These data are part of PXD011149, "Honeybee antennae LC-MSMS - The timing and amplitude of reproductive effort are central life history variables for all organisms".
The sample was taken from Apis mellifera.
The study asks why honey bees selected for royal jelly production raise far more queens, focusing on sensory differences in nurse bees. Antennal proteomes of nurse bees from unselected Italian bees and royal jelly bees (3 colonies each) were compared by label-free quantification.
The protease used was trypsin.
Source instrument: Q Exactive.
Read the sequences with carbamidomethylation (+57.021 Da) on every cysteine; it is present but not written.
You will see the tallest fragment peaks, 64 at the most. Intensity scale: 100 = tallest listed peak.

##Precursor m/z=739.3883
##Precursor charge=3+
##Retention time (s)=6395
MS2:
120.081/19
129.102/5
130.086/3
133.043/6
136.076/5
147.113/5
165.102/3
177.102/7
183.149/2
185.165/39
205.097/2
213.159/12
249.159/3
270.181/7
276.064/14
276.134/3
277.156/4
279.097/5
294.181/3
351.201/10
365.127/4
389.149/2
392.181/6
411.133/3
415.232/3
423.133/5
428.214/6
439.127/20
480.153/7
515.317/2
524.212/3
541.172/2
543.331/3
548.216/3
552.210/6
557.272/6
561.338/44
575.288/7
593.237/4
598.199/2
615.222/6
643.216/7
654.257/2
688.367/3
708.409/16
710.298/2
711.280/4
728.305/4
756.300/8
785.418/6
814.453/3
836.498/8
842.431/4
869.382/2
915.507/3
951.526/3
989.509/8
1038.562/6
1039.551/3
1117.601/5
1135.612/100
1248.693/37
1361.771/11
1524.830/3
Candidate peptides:
* VLGFCDYILPSDKFPIGFK, probability 0.99
PTMs: only the fixed ones
Molecular formula: C107H158N22O27S
Calculated mass: 2215.1387 Da
Matched intensity: 79%
Bond coverage: 14 of 18
Protein's organism: Apis mellifera
Order not fixed by the main ion series: V1-L2, F4-D6, P15-I16
Explained peaks: 120.081 imm(F); 129.102 y1-18; 130.086 y1-17; 133.043 imm(C(cam)); 136.076 imm(Y); 147.113 y1; 177.102 int GF-28; 185.165 a2; 205.097 int GF; 213.159 b2; 270.181 b3; 276.064 int CD; 277.156 y2-17; 279.097 int DY; 294.181 y2; 351.201 y3; 365.127 int GFC; 392.181 int DYI; 415.232 int FPIG; 423.133 int FCD; 428.214 int PSDK; 439.127 int CDY; 480.153 int GFCD; 552.210 int CDYI; 561.338 y5; 708.409 y6; 836.498 y7; 951.526 y8; 1038.562 y9; 1117.601 y10-18; 1135.612 y10; 1248.693 y11; 1361.771 y12; 1524.830 y13